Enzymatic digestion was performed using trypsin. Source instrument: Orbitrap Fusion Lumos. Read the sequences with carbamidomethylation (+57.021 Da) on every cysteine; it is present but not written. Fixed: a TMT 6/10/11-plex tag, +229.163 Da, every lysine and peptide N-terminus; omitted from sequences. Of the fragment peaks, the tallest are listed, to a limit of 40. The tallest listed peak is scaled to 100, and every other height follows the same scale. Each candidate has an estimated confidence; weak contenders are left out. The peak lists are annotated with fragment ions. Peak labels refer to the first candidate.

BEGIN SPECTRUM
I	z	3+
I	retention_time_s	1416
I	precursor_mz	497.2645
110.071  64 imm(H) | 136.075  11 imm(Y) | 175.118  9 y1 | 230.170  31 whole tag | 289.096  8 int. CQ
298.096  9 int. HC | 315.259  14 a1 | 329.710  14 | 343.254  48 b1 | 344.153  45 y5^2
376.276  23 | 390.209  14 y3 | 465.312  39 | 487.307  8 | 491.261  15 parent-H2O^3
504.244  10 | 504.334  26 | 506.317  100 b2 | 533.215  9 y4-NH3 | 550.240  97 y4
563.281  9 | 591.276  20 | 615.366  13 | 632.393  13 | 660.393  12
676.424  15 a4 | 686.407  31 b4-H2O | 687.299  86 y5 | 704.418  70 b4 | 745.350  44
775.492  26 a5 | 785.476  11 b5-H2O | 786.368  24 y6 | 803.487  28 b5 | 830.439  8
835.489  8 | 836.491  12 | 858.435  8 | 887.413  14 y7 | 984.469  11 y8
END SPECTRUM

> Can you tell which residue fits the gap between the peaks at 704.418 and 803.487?
They sit 99.069 apart, and that matches valine (V) (residue mass 99.068).

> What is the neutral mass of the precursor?
Subtract 1.00728 from the m/z and multiply the result by 3: 1488.772 Da.

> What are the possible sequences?
1) IYPTVHCQSR - 99%

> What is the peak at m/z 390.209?
What appears at m/z 390.209 is y3, namely the last 3 residues (QSR), charge 1+.

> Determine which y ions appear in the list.
y1, y3, y4, y5, y6, y7 and y8.